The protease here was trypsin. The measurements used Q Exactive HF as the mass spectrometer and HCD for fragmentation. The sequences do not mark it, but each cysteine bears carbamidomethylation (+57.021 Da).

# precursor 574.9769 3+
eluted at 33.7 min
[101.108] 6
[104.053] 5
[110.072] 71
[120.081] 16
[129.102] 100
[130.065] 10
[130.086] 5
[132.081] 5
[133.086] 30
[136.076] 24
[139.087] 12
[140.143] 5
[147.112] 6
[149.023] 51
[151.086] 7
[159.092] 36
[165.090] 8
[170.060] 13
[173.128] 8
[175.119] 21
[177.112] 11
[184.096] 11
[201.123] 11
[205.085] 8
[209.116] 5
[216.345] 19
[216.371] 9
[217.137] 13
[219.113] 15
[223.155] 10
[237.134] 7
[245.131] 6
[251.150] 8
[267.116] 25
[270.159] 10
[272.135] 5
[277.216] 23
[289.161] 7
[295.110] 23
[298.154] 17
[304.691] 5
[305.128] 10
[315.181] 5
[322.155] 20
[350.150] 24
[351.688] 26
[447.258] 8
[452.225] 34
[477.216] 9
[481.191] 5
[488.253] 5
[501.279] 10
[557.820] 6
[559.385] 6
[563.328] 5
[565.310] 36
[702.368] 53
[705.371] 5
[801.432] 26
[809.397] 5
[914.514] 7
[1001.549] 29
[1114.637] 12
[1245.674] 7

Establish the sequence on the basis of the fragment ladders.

Since the precursor at m/z 574.9769 has charge 3+, its neutral mass is 1721.909 Da.

With water plus a proton (19.018) as the starting point, the y ladder from the C-terminus reads:
y1 175.119: +156.101 = R
y2 289.161: +114.042 = N
y3 452.225: +163.064 = Y
y4 565.310: +113.085 = L/I
y5 702.368: +137.058 = H
y6 801.432: +99.064 = V
y7 914.514: +113.082 = L/I
y8 1001.549: +87.035 = S
y9 1114.637: +113.088 = L/I
y10 1245.674: +131.037 = M
What remains between the final y ion and the whole peptide (MH+)? 477.24 = an unresolved gap

b series, reading in from the N-terminus, initial value a proton (1.007):
b2 315.181: +314.174 = a gap (could be K + W, in either order)
b 809.397: +494.216 = an unresolved gap

b 315.181 plus y 1245.674 differs from the neutral mass plus two protons by 163.07 = Y

Putting the steps together: <314.174>YMLSLVHLYNR. This is not a full sequence. Read L as L or I.

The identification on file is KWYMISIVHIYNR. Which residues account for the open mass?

- KW: calculated 314.174, observed 314.174
Whole peptide: calculated 1721.908 Da, measured 1721.909.

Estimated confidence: 0.99
Labelled peaks:
101.11: a_1
104.05: imm. M
110.07: imm. H
136.08: imm. Y
159.09: imm. W
173.13: IS-28 internal
175.12: y_1
201.12: IS internal
217.14: MI-28 internal
223.16: HI-28 internal
237.13: VH internal
245.13: MI internal
251.15: HI internal
267.12: YM-28 internal
272.14: y_2-17
289.16: y_2
295.11: YM internal
298.15: b_2-17
315.18: b_2
322.16: WY-28 internal
350.15: WY internal
351.69: y_5^2+
452.23: y_3
481.19: WYM internal
501.28: y_8^2+
557.82: y_9^2+
565.31: y_4
702.37: y_5
801.43: y_6
809.40: b_6
914.51: y_7
1001.55: y_8
1114.64: y_9
1245.67: y_10